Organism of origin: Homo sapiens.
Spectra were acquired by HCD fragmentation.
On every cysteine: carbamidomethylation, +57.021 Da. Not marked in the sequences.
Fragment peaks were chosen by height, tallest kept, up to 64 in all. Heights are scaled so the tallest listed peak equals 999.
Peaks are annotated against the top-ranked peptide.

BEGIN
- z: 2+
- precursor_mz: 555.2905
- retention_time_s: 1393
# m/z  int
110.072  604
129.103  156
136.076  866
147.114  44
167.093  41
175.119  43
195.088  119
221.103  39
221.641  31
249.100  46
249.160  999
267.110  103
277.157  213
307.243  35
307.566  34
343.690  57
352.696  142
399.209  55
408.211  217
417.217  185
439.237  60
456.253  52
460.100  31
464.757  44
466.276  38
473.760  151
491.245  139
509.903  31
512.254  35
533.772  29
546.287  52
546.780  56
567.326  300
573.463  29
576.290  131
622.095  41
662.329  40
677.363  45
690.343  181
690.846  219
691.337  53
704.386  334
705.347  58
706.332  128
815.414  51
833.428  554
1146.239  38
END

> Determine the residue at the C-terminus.
Lysine (K).

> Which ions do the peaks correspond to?
y1 147.114 | y3 466.276 | y4 567.326 | y5 704.386 | y5++ 352.696 | y6 833.428 | y6++ 417.217 | y7++ 473.760 | b2 277.157 | y1-H2O 129.103 | y5-H2O++ 343.690 | y6-H2O 815.414 | y6-H2O++ 408.211 | y7-H2O++ 464.757 | a2 249.160 | prec-H2O++ 546.287 | prec-NH3++ 546.780 | int. Q[Deamidated]H 267.110 | Imm-H 110.072 | Imm-Y 136.076

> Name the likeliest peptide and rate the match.
YIQ[Deamidated]HTYRK
Confidence: high

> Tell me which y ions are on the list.
y1, y3, y4, y5, y6 and y7.

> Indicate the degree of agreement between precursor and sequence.
Theoretical m/z = 555.2905, thus error = -0.1 ppm.

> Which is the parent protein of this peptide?
Rho GDP-dissociation inhibitor 1 (ARHGDIA, P52565), residues 128 to 135.